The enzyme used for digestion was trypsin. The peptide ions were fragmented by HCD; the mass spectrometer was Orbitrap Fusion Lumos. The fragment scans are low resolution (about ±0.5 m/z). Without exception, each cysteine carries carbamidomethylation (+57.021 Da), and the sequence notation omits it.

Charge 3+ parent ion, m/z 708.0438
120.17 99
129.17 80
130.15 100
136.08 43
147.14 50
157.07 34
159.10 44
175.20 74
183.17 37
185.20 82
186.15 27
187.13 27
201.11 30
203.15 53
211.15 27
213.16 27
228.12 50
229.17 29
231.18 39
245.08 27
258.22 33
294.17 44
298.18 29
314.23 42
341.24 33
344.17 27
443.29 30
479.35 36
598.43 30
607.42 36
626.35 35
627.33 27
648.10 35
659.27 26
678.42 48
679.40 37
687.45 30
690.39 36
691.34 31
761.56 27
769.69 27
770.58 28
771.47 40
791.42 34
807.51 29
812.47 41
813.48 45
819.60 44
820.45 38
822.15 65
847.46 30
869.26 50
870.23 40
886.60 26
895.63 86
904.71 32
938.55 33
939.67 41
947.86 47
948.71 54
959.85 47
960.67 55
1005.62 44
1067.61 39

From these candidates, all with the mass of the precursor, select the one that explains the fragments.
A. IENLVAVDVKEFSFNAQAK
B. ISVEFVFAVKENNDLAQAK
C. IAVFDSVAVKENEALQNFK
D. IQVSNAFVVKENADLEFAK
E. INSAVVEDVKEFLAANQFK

E = INSAVVEDVKEFLAANQFK. The counts of b and y ions that match are 3 for A, 4 for B, 3 for C, 5 for D and 16 for E.

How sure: almost certain, 99%
Matched peaks:
* 120.17 = immonium F
* 147.14 = y_1
* 211.15 = b_2-NH3
* 228.12 = b_2
* 294.17 = y_2
* 298.18 = b_3-NH3
* 598.43 = y_10(2+)
* 607.42 = y_5
* 648.10 = y_11(2+)
* 678.42 = y_6
* 769.69 = y_13(2+)
* 791.42 = y_7
* 819.60 = y_14(2+)
* 869.26 = y_15(2+)
* 904.71 = y_16(2+)
* 938.55 = y_8
* 947.86 = y_17(2+)
* 1067.61 = y_9